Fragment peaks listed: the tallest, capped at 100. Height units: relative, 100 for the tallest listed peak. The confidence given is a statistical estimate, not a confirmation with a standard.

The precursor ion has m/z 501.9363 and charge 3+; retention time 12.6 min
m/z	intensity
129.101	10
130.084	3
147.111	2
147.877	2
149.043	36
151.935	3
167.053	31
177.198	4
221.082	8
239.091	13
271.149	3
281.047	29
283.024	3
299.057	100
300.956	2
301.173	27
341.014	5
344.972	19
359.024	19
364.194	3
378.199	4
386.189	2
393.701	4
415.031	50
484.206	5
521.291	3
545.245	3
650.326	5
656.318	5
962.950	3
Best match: NRPC[Carbamidomethyl]KVVEVSTSK, 90%
Molecular formula: C62H110N20O21S; Monoisotopic mass: 1502.7875 Da; Backbone bonds with an ion: 6 of 12
Peak identities: 147.111: y1, 521.291: y5, 650.326: y6, 271.149: b2, 656.318: b5, 378.199: b6^2, 129.101: y1-H2O, 130.084: y1-NH3

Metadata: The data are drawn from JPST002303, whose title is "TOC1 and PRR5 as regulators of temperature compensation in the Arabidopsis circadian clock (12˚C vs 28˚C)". The sample was taken from Arabidopsis thaliana. Protease used: trypsin. Spectra from Orbitrap Exploris 480, fragmentation method HCD.